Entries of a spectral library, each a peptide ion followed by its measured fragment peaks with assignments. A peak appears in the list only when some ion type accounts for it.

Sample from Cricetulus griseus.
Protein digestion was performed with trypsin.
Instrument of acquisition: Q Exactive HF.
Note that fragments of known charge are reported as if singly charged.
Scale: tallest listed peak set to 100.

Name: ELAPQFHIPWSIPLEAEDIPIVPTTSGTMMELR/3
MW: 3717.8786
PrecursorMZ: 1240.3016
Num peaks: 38
175.119 3 y1
183.149 13 internal IP-CO
201.086 2 internal EA
211.144 23 internal IP
226.119 3 internal PQ
288.203 4 y2
310.212 6 internal PIV
314.172 3 b3
340.186 14 internal PLE
373.187 2 internal PQF
411.221 9 b4
540.266 6 internal PLEAE
612.290 4 y11(2+)
623.328 9 internal PQFHI
655.292 31 internal PLEAED
661.823 2 y12(2+)
805.406 3 b7-H2O
823.414 9 b7
837.408 3 y7
908.493 2 a8
918.488 6 b8-H2O
919.479 4 b8-NH3
924.433 4 y8
936.493 31 b8
1025.471 4 y9
1126.528 2 y10
1159.593 2 y31(3+)
1205.562 5 y11-H2O
1223.576 98 y11
1288.626 3 b11-H2O
1322.644 16 y12
1401.733 17 b12-H2O
1419.743 17 b12
1435.710 2 y13
1532.776 100 y14
1645.836 3 y15
1760.859 3 y16
2187.085 2 b19
Confidence: 0.98